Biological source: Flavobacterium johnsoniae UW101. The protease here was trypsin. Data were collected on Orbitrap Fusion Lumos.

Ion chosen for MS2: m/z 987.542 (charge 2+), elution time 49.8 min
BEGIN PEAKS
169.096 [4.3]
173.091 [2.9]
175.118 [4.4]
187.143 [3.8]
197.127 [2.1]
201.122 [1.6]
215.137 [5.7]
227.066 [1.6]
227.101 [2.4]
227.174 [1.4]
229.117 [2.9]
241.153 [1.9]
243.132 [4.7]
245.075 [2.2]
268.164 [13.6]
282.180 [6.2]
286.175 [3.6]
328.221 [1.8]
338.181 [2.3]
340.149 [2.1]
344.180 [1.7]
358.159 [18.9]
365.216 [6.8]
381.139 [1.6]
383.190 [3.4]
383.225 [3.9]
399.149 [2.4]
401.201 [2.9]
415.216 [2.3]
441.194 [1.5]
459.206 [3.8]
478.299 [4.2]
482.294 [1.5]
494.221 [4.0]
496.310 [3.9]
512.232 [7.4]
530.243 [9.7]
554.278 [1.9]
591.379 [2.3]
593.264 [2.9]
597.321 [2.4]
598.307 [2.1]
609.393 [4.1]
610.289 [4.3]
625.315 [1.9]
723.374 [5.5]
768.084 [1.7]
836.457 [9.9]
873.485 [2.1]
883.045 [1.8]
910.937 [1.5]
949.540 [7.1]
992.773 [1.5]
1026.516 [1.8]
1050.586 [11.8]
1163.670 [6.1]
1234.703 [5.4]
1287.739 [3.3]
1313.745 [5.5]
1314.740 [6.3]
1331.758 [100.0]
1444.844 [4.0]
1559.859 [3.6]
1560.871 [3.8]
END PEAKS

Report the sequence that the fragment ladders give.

Precursor (2+) at m/z 987.542: neutral mass 1973.069 Da.

y ions: C-terminus first, starting mass water plus a proton (19.018):
y1 175.118: +156.100 = R
y2 338.181: +163.063 = Y
y? 610.289: +272.108 = a gap that this step does not resolve
y? 723.374: +113.085 = L/I
y? 836.457: +113.083 = L/I
y? 949.540: +113.083 = L/I
y? 1050.586: +101.046 = T
y? 1163.670: +113.084 = L/I
y? 1234.703: +71.033 = A
y? 1331.758: +97.055 = P
y? 1444.844: +113.086 = L/I
y? 1559.859: +115.015 = D
From the final y ion to the full peptide (MH+): 414.22 = a gap that this step does not resolve

Start at 1.007 (a proton) and follow the b series from the N-terminus:
b2 173.091: +172.084 = a gap consistent with A + T
b3 286.175: +113.084 = L/I
b4 415.216: +129.041 = E
b5 530.243: +115.027 = D

Result: <172.084>LEDLPALTLLL<272.108>YR, incomplete where a mass is shown. Mass does not tell L from I, so L stands for either.

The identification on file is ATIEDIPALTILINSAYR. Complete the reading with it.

172.084 = AT (calculated 172.085)
272.108 = NSA (calculated 272.112)
Peptide mass: 1973.083 Da (calculated).

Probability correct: 0.99
Fragment assignments: 175.118 -> y1; 338.181 -> y2; 610.289 -> y5; 723.374 -> y6; 836.457 -> y7; 949.540 -> y8; 1050.586 -> y9; 1163.670 -> y10; 1234.703 -> y11; 1331.758 -> y12; 1444.844 -> y13; 1559.859 -> y14; 173.091 -> b2; 286.175 -> b3; 415.216 -> b4; 530.243 -> b5; 593.264 -> y5-NH3; 1313.745 -> y12-H2O; 1314.740 -> y12-NH3; 268.164 -> b3-H2O; 512.232 -> b5-H2O; 625.315 -> b6-H2O; 169.096 -> int(PA); 187.143 -> int(TI-CO); 197.127 -> int(TI-H2O); 201.122 -> int(DI-CO); 215.137 -> int(TI); 227.066 -> int(ED-H2O); 227.174 -> int(IL); 229.117 -> int(DI); 243.132 -> int(IE); 245.075 -> int(ED); 282.180 -> int(IPA); 328.221 -> int(LTI); 340.149 -> int(IED-H2O); 344.180 -> int(TIE); 358.159 -> int(IED); 383.225 -> int(PALT); 459.206 -> int(TIED); 496.310 -> int(PALTI); 609.393 -> int(PALTIL); 1560.871 -> y14 isotope